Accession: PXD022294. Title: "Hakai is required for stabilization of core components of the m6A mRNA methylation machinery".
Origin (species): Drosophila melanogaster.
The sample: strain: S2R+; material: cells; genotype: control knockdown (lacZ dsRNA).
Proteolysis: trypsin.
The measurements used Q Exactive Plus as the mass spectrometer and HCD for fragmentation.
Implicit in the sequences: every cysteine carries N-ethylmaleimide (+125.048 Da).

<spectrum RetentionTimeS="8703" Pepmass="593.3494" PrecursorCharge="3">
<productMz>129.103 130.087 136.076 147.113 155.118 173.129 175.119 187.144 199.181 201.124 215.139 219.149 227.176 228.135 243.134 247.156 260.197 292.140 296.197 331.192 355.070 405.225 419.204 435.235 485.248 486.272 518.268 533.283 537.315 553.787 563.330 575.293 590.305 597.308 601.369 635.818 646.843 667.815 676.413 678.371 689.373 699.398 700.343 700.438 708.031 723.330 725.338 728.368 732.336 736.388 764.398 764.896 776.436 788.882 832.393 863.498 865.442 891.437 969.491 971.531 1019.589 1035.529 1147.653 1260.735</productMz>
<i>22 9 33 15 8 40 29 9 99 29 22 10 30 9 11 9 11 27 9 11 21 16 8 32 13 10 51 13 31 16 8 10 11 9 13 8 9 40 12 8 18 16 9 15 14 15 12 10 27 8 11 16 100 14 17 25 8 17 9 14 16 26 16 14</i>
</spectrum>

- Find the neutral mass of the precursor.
  Multiplying (m/z − 1.00728) by 3 gives a neutral mass of 1777.026 Da.

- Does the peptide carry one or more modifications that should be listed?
  Nope.

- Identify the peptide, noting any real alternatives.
  LLPGHIQGVYVQNVIK
ID confidence: 0.99
Close rivals: none

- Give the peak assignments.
  147.113 → y1
260.197 → y2
601.369 → y5
700.438 → y6
863.498 → y7
1019.589 → y9
1147.653 → y10
1260.735 → y11
699.398 → y12 2+
776.436 → y14 2+
227.176 → b2
129.103 → y1-H2O
130.087 → y1-NH3
199.181 → a2
292.140 → int(PGH)
405.225 → int(LPGH)
533.283 → int(PGHIQ)
590.305 → int(PGHIQG)
136.076 → immonium Y

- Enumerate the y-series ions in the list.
  y1, y2, y5, y6, y7, y9, y10, y11, y12 and y14.

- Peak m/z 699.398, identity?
  Peak m/z 699.398 -> y12 2+: the last 12 residues (HIQGVYVQNVIK), charge 2+.